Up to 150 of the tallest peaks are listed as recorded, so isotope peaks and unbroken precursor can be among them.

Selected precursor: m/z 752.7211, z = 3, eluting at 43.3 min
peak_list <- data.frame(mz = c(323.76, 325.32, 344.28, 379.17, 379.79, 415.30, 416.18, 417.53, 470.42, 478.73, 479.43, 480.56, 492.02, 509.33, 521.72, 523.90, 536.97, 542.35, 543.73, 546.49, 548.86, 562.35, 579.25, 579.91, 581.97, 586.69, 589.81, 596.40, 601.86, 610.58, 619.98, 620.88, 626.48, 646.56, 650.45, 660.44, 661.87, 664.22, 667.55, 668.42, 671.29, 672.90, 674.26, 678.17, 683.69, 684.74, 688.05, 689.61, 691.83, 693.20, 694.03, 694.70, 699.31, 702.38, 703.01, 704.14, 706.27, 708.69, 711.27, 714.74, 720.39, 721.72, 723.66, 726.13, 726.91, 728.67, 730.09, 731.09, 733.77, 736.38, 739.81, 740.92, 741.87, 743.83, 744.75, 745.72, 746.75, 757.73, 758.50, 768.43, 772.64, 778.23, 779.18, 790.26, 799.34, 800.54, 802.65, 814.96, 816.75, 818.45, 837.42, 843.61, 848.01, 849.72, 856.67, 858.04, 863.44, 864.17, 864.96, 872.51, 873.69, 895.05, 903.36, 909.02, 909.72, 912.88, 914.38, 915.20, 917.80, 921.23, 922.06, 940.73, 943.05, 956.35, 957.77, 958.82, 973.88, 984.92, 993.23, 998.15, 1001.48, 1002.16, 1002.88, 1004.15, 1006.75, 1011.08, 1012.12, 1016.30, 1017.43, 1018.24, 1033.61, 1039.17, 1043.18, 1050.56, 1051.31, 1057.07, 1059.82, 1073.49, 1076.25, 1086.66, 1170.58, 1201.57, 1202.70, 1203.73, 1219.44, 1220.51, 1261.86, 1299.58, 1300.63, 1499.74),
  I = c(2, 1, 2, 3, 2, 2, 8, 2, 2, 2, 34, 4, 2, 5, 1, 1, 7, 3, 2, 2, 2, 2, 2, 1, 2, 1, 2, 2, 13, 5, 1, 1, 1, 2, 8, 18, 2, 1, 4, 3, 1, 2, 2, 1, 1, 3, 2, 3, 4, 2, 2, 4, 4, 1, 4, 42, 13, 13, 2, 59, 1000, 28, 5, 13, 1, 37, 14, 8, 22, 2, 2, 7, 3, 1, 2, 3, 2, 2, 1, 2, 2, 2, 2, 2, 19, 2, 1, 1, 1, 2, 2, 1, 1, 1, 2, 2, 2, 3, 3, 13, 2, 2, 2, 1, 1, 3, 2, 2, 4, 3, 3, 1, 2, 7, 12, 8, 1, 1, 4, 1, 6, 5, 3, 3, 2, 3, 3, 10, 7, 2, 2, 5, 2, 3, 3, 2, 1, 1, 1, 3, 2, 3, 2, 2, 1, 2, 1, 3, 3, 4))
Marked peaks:
- 479.43: y7++
- 720.39: prec-H3PO4+++
Candidate: [TMT6plex]-ADEDK[TMT6plex]S[Phospho]DAEGK[TMT6plex]PAR (low, 60%)
Measured neutral mass: 2255.141 Da

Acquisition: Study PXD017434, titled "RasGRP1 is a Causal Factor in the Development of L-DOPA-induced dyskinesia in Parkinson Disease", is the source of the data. Sample organism: Mus musculus. Sample conditions: material: striatum; treatment: L-DOPA; extract: phosphopeptide enrichment (Fe-NTA). Cleavage enzyme: trypsin. How were the spectra acquired? On Orbitrap Fusion, using CID. The fragment scans are low resolution (about ±0.5 m/z).